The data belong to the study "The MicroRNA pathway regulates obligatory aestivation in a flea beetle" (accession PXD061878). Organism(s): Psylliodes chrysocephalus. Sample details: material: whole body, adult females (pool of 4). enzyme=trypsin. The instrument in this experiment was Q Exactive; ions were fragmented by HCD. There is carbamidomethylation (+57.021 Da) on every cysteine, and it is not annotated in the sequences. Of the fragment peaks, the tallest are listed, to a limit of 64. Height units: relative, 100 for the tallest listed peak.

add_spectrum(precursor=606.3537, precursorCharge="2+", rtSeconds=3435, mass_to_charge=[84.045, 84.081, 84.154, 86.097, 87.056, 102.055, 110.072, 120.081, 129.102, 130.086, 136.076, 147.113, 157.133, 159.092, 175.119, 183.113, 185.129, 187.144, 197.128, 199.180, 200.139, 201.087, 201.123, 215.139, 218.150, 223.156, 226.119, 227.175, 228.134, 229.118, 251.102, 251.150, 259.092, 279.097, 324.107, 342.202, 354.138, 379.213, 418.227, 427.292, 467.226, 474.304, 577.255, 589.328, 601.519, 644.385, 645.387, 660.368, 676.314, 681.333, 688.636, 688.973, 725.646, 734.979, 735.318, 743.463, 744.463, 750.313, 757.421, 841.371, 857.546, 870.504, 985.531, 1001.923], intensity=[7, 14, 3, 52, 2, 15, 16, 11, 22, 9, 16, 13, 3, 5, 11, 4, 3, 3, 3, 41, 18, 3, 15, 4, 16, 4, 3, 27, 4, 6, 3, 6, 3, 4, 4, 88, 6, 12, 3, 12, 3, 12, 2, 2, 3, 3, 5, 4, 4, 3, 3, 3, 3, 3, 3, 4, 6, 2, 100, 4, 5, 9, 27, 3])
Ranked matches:
#1 LLDIPADSVLR (very high)
Modifications: none
Chemical formula: C54H94N14O17
Intensity explained: 57%
Bonds covered: 7 of 10
Organism: Psylliodes chrysocephalus
Neutral mass: 1210.693 Da
Stretches of unproven order: S8-L10
Peak annotations:
L/I immonium: 86.097
y1: 175.119
a2: 199.180
int LD-CO: 201.123
b2: 227.175
int LD: 229.118
b3: 342.202
y7^2+: 379.213
y4: 474.304
y5: 589.328
y6: 660.368
y7: 757.421
y8: 870.504
y9: 985.531